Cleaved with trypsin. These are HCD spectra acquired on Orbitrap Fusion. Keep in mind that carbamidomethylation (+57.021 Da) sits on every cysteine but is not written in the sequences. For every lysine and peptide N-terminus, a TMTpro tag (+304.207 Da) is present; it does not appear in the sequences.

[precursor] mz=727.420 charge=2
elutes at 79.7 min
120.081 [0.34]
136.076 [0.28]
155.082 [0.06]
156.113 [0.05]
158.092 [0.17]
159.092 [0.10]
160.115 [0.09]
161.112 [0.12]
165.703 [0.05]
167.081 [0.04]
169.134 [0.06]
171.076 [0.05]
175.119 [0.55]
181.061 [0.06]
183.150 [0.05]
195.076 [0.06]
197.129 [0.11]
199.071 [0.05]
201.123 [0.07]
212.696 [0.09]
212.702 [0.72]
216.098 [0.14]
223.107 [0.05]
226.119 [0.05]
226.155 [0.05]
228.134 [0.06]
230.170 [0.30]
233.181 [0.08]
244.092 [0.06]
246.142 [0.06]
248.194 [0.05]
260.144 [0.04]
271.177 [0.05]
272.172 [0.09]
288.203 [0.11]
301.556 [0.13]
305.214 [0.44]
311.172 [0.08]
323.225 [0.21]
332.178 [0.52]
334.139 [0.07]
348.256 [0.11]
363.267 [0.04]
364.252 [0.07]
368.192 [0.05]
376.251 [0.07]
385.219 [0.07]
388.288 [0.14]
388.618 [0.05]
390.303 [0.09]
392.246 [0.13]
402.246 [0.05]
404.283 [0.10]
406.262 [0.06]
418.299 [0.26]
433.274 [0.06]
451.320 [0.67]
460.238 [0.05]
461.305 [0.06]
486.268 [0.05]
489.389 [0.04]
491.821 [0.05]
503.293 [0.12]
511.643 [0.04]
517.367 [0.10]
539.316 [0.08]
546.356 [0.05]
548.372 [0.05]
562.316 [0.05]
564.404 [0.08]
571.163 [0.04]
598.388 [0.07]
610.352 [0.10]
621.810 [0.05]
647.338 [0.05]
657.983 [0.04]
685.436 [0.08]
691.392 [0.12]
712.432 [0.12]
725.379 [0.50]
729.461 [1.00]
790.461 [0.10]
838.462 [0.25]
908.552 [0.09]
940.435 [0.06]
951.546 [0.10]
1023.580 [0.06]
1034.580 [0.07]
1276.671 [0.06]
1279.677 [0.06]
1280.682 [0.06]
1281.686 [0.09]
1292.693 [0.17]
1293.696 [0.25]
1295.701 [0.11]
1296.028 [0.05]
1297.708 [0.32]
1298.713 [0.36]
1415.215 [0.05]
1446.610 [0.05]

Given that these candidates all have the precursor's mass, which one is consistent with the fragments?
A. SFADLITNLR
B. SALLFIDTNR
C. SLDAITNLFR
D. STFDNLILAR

A (SFADLITNLR).

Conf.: high, 99%
Identified fragments: 175.12 is y1, 288.20 is y2, 402.25 is y3, 503.29 is y4, 729.46 is y6, 392.25 is b1, 539.32 is b2, 610.35 is b3, 725.38 is b4, 838.46 is b5, 951.55 is b6, 158.09 is y1-NH3, 271.18 is y2-NH3, 385.22 is y3-NH3, 486.27 is y4-NH3, 712.43 is y6-NH3, 1034.58 is b7-H2O, 364.25 is a1, 334.14 is int. FAD, 120.08 is imm(F), 305.21 is cleaved tag